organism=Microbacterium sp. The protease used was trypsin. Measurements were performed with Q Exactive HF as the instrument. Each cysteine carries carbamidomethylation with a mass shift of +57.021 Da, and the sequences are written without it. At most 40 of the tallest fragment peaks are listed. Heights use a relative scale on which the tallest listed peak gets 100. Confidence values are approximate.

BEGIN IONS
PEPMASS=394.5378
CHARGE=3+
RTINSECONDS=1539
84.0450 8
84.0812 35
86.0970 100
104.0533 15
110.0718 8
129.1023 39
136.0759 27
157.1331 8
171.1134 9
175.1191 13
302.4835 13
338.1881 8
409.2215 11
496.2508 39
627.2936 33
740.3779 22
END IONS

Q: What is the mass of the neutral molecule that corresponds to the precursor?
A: Take the m/z, subtract 1.00728, multiply what remains by 3, and you get 1180.592 Da.

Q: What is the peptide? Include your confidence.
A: TPDKLMSYAR
Certainty: 0.99
Next best: nothing close

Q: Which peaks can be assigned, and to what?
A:
  175.1191 y1
  409.2215 y3
  496.2508 y4
  627.2936 y5
  740.3779 y6
  171.1134 a2
  84.0812 immonium K-NH3
  86.0970 immonium L/I
  104.0533 immonium M
  136.0759 immonium Y

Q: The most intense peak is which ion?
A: For m/z 86.0970, the assignment is immonium L/I: the immonium ion of leucine or isoleucine.

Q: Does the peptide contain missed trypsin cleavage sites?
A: 1 found, after K4.